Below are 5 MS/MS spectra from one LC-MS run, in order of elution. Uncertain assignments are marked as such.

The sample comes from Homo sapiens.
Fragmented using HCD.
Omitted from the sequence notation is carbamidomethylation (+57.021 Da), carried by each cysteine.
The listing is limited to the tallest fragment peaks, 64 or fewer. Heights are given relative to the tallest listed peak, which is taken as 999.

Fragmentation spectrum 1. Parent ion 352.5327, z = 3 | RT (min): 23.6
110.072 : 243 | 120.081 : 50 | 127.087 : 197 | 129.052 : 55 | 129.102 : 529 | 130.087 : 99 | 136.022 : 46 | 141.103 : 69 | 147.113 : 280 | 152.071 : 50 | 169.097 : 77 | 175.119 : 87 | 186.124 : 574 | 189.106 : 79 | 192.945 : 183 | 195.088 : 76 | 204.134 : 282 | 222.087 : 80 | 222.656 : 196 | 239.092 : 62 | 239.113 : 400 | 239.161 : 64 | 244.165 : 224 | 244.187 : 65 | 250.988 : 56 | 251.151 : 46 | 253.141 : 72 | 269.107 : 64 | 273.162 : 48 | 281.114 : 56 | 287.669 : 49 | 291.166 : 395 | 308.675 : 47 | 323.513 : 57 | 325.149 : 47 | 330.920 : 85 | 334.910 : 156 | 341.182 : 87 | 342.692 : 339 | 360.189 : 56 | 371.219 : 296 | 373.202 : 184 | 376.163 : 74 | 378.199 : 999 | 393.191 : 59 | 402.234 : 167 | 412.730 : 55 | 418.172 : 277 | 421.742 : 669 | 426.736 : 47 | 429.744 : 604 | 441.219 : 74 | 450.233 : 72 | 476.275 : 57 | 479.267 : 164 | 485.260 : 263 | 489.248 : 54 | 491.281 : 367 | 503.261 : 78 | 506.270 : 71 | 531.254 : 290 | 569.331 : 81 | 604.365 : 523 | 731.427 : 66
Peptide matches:
#1 NVTHILSSGK (0.99)
Precursor mass error: -0.8 ppm
Cleavages seen: 8 of 9
Peak assignments:
110.072 imm H
129.102 y1-H2O
130.087 y1-NH3
147.113 y1
186.124 a2
204.134 y2
239.113 int. TH
251.151 int. HI
291.166 y3
360.189 y4-H2O
371.219 y7++
378.199 y4
412.730 y8-H2O++
421.742 y8++
426.736 b8++
491.281 y5
604.365 y6

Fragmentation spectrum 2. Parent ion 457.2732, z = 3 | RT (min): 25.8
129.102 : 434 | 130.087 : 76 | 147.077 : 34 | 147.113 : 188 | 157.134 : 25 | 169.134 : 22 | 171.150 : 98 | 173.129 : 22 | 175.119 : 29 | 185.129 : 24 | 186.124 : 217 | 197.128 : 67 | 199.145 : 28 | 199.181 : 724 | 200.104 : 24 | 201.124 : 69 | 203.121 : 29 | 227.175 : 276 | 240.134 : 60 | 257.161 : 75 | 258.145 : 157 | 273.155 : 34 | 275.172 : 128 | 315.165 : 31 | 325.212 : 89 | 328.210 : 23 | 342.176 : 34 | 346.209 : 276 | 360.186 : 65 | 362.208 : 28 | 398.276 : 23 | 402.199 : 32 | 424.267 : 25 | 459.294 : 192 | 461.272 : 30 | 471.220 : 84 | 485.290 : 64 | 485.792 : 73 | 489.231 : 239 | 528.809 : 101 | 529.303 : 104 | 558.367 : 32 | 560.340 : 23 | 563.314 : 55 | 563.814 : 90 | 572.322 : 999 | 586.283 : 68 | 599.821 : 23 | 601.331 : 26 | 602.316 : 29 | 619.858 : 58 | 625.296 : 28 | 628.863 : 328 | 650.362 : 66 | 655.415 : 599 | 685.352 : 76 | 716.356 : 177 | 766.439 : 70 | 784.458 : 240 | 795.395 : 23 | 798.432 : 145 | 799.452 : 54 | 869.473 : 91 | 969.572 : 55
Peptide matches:
#1 ILSSGKEPVIAQK (0.99)
Precursor mass error: +0.1 ppm
Cleavages seen: 11 of 12
Peak assignments:
129.102 y1-H2O
130.087 y1-NH3
147.113 y1
157.134 int. IA-CO
169.134 int. PV-CO
173.129 int. LS-CO
185.129 int. IA
186.124 int. GK
197.128 int. PV
199.181 a2
200.104 int. AQ
201.124 int. LS
227.175 b2
257.161 y2-H2O
258.145 y2-NH3
273.155 int. SGK
275.172 y2
315.165 int. GKE
328.210 y6++
346.209 y3
360.186 int. SSGK
402.199 int. SGKE
459.294 y4
485.290 y9++
485.792 y9++ isotope
528.809 y10++
558.367 y5
563.314 y11-H2O++
563.814 y11-NH3++
572.322 y11++
619.858 y12-H2O++
628.863 y12++
655.415 y6
784.458 y7
969.572 y9

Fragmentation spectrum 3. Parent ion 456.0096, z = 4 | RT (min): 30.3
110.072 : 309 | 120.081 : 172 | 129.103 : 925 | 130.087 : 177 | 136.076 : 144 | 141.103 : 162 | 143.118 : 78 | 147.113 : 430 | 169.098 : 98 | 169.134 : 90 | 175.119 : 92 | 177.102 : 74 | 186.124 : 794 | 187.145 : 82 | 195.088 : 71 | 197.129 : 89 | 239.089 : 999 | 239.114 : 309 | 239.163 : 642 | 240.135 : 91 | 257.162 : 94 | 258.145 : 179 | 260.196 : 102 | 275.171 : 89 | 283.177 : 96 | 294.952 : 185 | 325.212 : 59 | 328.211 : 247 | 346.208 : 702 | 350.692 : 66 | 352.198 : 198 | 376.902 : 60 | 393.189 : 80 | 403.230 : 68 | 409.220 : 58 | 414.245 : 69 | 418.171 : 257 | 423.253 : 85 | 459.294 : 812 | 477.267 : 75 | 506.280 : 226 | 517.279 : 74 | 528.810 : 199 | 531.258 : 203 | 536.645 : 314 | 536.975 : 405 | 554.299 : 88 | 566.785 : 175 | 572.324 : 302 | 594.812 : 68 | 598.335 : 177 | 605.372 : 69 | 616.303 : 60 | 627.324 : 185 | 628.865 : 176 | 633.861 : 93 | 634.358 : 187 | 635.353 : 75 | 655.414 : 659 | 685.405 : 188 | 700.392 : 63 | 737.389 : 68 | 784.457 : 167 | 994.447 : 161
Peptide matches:
#1 NVTHILSSGKEPVIAQK (0.99)
Precursor mass error: -3.5 ppm
Cleavages seen: 11 of 16
Peak assignments:
110.072 imm H
129.103 y1-H2O
130.087 y1-NH3
147.113 y1
169.134 int. PV-CO
186.124 a2
197.129 int. PV
239.114 int. TH
257.162 y2-H2O
258.145 y2-NH3
275.171 y2
328.211 y6++
346.208 y3
352.198 int. THI
459.294 y4
528.810 y10++
536.645 y15+++
536.975 y15+++ isotope
572.324 y11++
628.865 y12++
655.414 y6
685.405 y13++
784.457 y7

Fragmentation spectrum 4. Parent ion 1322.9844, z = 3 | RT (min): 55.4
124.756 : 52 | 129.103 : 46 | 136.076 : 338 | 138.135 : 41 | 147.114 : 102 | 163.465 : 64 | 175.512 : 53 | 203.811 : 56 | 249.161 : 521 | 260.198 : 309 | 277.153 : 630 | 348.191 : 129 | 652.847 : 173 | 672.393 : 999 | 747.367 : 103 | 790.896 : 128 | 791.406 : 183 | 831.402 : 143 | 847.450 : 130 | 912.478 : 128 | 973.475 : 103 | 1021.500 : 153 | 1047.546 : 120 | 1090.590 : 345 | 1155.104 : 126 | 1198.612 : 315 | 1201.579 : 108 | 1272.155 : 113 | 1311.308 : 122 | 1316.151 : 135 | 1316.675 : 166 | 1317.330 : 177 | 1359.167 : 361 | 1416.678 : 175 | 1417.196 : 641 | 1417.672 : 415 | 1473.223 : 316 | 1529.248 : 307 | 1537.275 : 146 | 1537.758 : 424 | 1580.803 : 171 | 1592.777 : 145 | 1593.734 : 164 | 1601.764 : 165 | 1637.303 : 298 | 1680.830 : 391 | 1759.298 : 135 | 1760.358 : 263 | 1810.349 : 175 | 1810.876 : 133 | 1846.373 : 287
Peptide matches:
#1 YLATGTSAQQLDSSFSTNGTLEIFEVDFRDPSLDLK with an M+1 precursor (0.65)
#2 YLATGTSAQQ(deam)LDSSFSTNGTLEIFEVDFRDPSLDLK (0.15)
#3 YLATGTSAQ(deam)QLDSSFSTNGTLEIFEVDFRDPSLDLK (0.05)
#4 something unlisted (0.15)
Peak assignments, assuming the first:
129.103 y1-H2O
136.076 imm Y
147.114 y1
249.161 a2
260.198 y2
277.153 b2
348.191 b3
652.847 y11++
672.393 y6
747.367 b8-H2O
790.896 y13++
847.450 y14++
1021.500 b10
1047.546 y18++
1090.590 y9
1155.104 y20++
1198.612 y21++
1272.155 y22++
1359.167 y24++
1416.678 y25++
1473.223 y26++
1537.275 y27++
1580.803 y13
1592.777 y28-NH3++

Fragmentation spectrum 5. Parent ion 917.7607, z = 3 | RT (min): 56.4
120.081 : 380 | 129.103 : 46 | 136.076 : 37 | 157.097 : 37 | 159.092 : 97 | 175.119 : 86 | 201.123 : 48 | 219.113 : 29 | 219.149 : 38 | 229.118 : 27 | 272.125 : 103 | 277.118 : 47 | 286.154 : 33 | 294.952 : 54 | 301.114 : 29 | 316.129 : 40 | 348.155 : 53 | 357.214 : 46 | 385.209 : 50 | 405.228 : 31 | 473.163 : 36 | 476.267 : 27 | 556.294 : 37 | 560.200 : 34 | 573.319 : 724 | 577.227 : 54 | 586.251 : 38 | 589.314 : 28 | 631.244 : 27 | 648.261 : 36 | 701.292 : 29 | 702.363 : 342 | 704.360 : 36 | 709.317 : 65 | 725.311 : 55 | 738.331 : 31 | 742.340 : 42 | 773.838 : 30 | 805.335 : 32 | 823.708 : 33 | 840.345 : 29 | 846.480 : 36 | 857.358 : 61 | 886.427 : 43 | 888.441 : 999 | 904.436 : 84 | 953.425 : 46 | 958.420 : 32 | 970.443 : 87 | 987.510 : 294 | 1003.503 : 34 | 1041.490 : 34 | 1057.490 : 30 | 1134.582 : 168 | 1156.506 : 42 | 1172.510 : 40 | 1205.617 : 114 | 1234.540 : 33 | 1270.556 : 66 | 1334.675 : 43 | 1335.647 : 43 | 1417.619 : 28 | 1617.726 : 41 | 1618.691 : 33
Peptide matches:
#1 GVDINNEDIADNFEAFVWEPAMVR (0.99)
Precursor mass error: -1.6 ppm
Cleavages seen: 19 of 23
Peak assignments:
120.081 imm F
129.103 a2
157.097 b2
159.092 imm W
175.119 y1
201.123 int. DI-CO
219.113 int. AF
229.118 int. DI
272.125 b3
277.118 int. FE
286.154 int. VW
301.114 int. ADN
316.129 int. WE
348.155 int. FEA
357.214 a4
385.209 b4
405.228 y3
473.163 int. NNED
476.267 y4
556.294 y5-NH3
573.319 y5
702.363 y6
725.311 b7-NH3
742.340 b7
840.345 b8-NH3
857.358 b8
888.441 y7
953.425 b9-NH3
970.443 b9
987.510 y8
1041.490 b10
1134.582 y9
1156.506 b11
1205.617 y10
1270.556 b12
1334.675 y11
1417.619 b13
1617.726 b15